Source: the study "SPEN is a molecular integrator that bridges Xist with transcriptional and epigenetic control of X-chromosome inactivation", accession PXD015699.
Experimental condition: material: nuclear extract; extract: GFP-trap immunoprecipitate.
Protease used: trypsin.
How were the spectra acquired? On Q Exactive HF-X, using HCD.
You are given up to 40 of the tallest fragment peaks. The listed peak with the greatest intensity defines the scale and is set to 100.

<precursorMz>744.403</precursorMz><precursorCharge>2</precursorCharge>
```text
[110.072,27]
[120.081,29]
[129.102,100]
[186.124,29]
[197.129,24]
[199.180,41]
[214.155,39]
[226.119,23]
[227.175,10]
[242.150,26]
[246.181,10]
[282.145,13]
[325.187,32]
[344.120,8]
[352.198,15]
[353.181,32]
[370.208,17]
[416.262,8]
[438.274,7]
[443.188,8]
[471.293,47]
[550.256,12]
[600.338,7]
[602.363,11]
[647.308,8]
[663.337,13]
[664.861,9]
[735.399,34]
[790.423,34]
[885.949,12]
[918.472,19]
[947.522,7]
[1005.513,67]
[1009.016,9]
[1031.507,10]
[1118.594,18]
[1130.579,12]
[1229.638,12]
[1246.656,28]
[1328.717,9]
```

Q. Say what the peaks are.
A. [(416.262, "y3 +QLR"), (602.363, "y5 +SV"), (790.423, "y7 +GM"), (1005.513, "y9 +SQ"), (1118.594, "y10 +I"), (1246.656, "y12 +GA"), (242.150, "b2 +QL"), (370.208, "b4 +GA"), (1229.638, "y12-NH3"), (282.145, "b3-NH3"), (352.198, "b4-H2O"), (353.181, "b4-NH3"), (214.155, "a2"), (735.399, "prec-H2O++")]

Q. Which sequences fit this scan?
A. QLGAISQGMSVQLR (99%)

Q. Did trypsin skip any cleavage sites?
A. Zero.

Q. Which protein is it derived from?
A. Nuclear receptor corepressor 2 (Ncor2, E9PY55), residues 1126 to 1139.

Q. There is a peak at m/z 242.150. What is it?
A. m/z 242.150: b2, the first 2 residues (QL), charge 1+.

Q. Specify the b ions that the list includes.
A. b2 and b4.